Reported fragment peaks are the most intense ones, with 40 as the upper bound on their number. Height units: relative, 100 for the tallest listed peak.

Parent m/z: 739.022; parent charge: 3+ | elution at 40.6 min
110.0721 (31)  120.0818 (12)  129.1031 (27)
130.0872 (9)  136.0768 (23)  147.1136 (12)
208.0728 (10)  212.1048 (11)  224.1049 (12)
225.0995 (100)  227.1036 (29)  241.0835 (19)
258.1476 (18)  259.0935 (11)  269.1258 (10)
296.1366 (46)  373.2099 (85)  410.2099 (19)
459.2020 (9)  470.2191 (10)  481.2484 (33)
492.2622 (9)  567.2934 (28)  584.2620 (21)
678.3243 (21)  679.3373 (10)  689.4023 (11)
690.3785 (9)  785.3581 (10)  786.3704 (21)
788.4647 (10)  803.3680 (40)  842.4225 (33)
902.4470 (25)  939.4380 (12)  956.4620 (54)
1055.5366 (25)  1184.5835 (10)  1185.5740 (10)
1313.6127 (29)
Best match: SHAYSVTGVEEVNFQGHPEK (confidence 99%)
Modified residues: none
Monoisotopic mass: 2214.0342 Da
Precursor neutral mass: 2214.044 Da
Marked peaks: y1 (147.11), y3 (373.21), y5 (567.29), y7 (842.42), y8 (956.46), y9 (1055.54), y10 (1184.58), y11 (1313.61), b2 (225.10), b3 (296.14), b4 (459.20), b8 (803.37), b9 (902.45), y1-H2O (129.10), y1-NH3 (130.09), y2-H2O (258.15), y4-H2O (492.26), y6-NH3 (678.32), y8-NH3 (939.44), y8-NH3++ (470.22), b8-H2O (785.36), internal PE (227.10), internal EE-H2O (241.08), internal EE (259.09), H immonium (110.07), F immonium (120.08), Y immonium (136.08)

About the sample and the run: Sample species: Homo sapiens. Enzyme: trypsin. Fragmentation type: HCD.